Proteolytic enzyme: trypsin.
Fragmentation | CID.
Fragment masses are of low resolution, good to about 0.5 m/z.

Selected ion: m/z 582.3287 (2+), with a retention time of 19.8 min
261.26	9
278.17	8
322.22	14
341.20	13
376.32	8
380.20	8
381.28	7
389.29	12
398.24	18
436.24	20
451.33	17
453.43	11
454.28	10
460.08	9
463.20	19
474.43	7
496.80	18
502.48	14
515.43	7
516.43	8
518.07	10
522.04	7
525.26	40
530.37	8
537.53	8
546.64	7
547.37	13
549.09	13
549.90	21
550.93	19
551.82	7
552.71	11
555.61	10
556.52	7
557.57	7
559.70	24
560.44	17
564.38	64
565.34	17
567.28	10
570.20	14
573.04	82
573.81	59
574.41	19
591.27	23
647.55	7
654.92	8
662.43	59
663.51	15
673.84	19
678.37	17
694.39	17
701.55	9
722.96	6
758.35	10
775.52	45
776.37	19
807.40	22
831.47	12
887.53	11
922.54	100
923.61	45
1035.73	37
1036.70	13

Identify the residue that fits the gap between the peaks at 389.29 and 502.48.
The gap amounts to 113.19; the matching residue is leucine or isoleucine (L/I) at residue mass 113.08.

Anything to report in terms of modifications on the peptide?
Nope.

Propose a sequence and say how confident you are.
* KIFLAQSGGSR (99%)

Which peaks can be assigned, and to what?
376.32 = y4; 463.20 = y5; 591.27 = y6; 662.43 = y7; 775.52 = y8; 922.54 = y9; 1035.73 = y10; 389.29 = b3; 502.48 = b4; 701.55 = b6; 474.43 = a4; 573.04 = precursor-H2O^2+; 663.51 = y7 isotope; 776.37 = y8 isotope; 923.61 = y9 isotope; 1036.70 = y10 isotope

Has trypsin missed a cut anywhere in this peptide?
1; cleavage was missed after K1.

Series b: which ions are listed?
b3, b4 and b6.